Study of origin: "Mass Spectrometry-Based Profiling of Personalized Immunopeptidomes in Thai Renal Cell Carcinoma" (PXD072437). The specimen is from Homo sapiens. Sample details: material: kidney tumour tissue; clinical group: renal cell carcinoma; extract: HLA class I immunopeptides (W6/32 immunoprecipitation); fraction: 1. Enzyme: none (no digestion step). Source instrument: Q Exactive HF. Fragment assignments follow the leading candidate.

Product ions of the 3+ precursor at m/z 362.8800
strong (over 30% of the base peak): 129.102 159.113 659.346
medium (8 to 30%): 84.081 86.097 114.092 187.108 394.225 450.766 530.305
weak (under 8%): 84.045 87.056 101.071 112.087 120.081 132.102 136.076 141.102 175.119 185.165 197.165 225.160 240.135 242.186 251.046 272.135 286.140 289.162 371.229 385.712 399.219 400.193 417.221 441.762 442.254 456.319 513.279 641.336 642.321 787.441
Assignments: 175.119 -> y1 +R, 289.162 -> y2 +N, 417.221 -> y3 +Q, 530.305 -> y4 +L, 659.346 -> y5 +E, 787.441 -> y6 +K, 394.225 -> y6^2+, 450.766 -> y7^2+ +L, 187.108 -> b2 +SV, 272.135 -> y2-NH3, 400.193 -> y3-NH3, 513.279 -> y4-NH3, 641.336 -> y5-H2O, 642.321 -> y5-NH3, 385.712 -> y6-NH3^2+, 441.762 -> y7-H2O^2+, 442.254 -> y7-NH3^2+, 159.113 -> a2, 242.186 -> int LK, 371.229 -> int LKE, 84.045 -> immonium E-H2O, 84.081 -> immonium K-NH3, 86.097 -> immonium L/I, 87.056 -> immonium N, 101.071 -> immonium Q, 112.087 -> immonium R-NH3
Peptide call: SVLKELQNR
Reliability: firm, 99%
Formula: C46H83N15O15
Monoisotopic mass: 1085.6193 Da
Mass error: -1.0 ppm
Share of listed intensity explained: 74%
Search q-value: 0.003
Protein: Nucleolar pre-ribosomal-associated protein 1 (URB1, O60287)
Location: 1082-1090
Precursor neutral mass: 1085.618 Da